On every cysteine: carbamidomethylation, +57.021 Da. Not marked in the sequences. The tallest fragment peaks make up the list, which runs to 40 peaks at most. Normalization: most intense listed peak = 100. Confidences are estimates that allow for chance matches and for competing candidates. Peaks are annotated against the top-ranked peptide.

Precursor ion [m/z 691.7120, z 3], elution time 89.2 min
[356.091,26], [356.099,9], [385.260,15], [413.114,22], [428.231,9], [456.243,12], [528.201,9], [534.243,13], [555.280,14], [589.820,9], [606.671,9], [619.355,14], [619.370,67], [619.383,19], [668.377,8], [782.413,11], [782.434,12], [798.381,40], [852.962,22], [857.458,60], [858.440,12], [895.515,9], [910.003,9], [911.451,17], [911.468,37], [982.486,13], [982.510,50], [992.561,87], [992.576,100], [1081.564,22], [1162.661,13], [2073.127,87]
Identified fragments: 2073.127 = precursor, 992.561 = y8, 619.370 = y5, 982.510 = b10, 798.381 = b8, 911.468 = b9, 1081.564 = b11, 852.962 = y15²⁺, 385.260 = y3, 555.280 = b6, 1162.661 = y10, 782.434 = y6, 895.515 = y7, 428.231 = int(GWLA)
Peptide candidates:
- APSLGEGWLAVPLYPHPLR - highly likely
Modifications: none
Molecular formula: C99H149N25O24
Mass error: -3.2 ppm
Backbone bonds with an ion: 10 of 18
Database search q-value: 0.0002
Precursor neutral mass: 2072.114 Da
Order not fixed by the main ion series: A1-L4, G5-E6, G7-W8, P15-H16, P17-R19

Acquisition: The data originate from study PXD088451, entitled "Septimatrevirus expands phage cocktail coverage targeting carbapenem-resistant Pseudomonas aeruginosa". Proteolytic enzyme: trypsin. MS/MS acquired on timsTOF HT.